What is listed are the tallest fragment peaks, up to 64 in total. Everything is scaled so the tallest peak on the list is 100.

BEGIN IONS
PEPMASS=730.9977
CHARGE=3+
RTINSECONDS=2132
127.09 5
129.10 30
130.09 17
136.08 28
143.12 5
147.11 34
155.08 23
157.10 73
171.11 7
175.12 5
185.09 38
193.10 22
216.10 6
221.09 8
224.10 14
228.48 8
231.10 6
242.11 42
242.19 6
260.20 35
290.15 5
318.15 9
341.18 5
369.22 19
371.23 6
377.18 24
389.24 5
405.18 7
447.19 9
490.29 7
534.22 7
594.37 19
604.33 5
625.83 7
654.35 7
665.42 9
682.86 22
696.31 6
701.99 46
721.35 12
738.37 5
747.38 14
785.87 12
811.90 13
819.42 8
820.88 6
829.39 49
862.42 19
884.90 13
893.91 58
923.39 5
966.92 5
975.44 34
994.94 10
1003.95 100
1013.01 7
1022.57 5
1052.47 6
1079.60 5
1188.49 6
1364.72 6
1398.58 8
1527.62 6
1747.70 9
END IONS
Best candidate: SPGYESESSRYESQNTELK (almost certain, 99%)
PTMs: none; Molecular formula: C91H139N25O38; Error: -0.0 ppm; Matched intensity: 78%; Bonds covered: 13 of 18; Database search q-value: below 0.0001; Protein match: Zinc finger protein 768 (ZNF768, Q9H5H4); Residues: 139-157; Residues whose order the peaks leave open: S8-E12, S13-Q14
Labelled peaks: internal-PG-CO 127.09; y1-H2O 129.10; y1-NH3 130.09; imm Y 136.08; y1 147.11; internal-PG 155.08; a2 157.10; b2 185.09; internal-GY-CO 193.10; internal-SQ 216.10; internal-GY 221.09; b3-H2O 224.10; internal-TE 231.10; b3 242.11; y2-H2O 242.19; y2 260.20; internal-PGY 318.15; y3-H2O 371.23; a4 377.18; y3 389.24; b4 405.18; internal-PGYE 447.19; y4 490.29; b5 534.22; y5 604.33; y18+++ 701.99; y12++ 721.35; y13++ 785.87; y7 819.42; y14-NH3++ 820.88; y14++ 829.39; y15-H2O++ 884.90; y15++ 893.91; y16-NH3++ 966.92; y16++ 975.44; y17-H2O++ 994.94; y17++ 1003.95; y18++ 1052.47

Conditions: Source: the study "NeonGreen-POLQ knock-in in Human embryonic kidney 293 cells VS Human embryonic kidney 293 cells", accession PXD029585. The sample analysed here came from Homo sapiens. Sample conditions: strain: HEK-293T; material: nuclear extract; extract: mNeonGreen-Trap immunoprecipitation. Digested with trypsin. Setup: Orbitrap Exploris 480, HCD.